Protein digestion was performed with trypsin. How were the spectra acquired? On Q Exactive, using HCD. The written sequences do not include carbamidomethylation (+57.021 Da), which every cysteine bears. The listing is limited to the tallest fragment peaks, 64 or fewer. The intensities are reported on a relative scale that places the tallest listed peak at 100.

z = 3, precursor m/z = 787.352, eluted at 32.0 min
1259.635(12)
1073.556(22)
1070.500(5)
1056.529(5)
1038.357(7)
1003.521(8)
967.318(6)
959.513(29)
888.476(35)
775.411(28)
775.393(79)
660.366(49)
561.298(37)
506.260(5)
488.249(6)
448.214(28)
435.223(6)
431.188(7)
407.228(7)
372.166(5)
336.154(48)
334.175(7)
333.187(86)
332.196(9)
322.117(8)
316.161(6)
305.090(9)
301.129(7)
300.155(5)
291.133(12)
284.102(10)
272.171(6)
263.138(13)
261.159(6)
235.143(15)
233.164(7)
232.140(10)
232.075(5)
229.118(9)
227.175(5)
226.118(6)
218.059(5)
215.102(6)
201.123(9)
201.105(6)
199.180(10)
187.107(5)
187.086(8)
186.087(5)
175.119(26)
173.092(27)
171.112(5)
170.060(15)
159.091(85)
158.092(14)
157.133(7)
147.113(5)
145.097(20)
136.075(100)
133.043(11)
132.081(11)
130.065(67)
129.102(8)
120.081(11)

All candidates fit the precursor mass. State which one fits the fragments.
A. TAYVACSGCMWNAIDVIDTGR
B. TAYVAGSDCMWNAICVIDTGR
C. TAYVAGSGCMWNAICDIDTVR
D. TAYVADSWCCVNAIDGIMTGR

Option A.

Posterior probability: 99%
Peak labels: {"133.043": "immonium C(cam)", "136.075": "immonium Y", "145.097": "a2", "158.092": "y1-NH3", "159.091": "immonium W", "171.112": "int(VA)", "173.092": "b2", "175.119": "y1", "186.087": "int(NA)", "187.107": "int(DV-CO)", "201.123": "int(ID-CO)", "215.102": "int(DV)", "218.059": "int(GC)", "229.118": "int(ID)", "232.075": "int(AC)", "232.140": "y2", "235.143": "int(YV-CO)", "263.138": "int(YV)", "300.155": "int(AID)", "301.129": "int(WN)", "305.090": "int(CSG)", "316.161": "y3-NH3", "333.187": "y3", "334.175": "int(AYV)", "336.154": "b3", "372.166": "int(WNA)", "407.228": "a4", "431.188": "y4-NH3", "435.223": "b4", "448.214": "y4", "488.249": "b5-H2O", "506.260": "b5", "561.298": "y5", "660.366": "y6", "775.393": "y7", "888.476": "y8", "959.513": "y9", "1056.529": "y10-NH3", "1073.556": "y10", "1259.635": "y11"}